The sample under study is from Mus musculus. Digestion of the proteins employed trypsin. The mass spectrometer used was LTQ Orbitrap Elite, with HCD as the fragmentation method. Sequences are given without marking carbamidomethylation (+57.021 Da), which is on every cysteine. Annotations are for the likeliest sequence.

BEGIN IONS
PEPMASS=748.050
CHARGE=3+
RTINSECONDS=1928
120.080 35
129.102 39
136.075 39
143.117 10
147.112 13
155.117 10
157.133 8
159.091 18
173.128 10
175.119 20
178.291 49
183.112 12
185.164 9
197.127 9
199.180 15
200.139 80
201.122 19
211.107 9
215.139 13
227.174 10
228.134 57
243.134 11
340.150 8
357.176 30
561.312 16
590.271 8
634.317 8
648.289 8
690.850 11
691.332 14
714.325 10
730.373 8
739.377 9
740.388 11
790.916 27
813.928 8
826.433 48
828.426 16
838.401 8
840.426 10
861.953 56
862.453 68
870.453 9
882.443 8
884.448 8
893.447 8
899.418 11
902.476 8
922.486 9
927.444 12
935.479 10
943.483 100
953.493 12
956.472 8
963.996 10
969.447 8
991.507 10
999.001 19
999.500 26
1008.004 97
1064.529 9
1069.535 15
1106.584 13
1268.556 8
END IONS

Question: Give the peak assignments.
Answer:
136.075 → Y immonium
173.128 → int TV-28
175.119 → y1
183.112 → int TV-18
200.139 → a2
201.122 → int TV
211.107 → b2-17
215.139 → int LE-28
228.134 → b2
243.134 → int LE
340.150 → b3-17
357.176 → b3
561.312 → y4
634.317 → y10^2
740.388 → y12^2
790.916 → y13^2
826.433 → y14^2
861.953 → y15^2
862.453 → y15^2 iso1
943.483 → y16^2
999.001 → y17-18^2
999.500 → y17-17^2
1008.004 → y17^2

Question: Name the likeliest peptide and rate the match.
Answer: NLEYAATVLESVYIDETRR
Estimated confidence: very strong

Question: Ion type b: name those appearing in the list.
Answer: b2 and b3.

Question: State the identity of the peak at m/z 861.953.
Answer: Peak at m/z 861.953, assigned y15^2: the last 15 residues (AATVLESVYIDETRR), charge 2+.

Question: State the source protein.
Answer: Dual specificity calcium/calmodulin-dependent 3',5'-cyclic nucleotide phosphodiesterase 1C (Pde1c, Q64338), residues 64 to 82.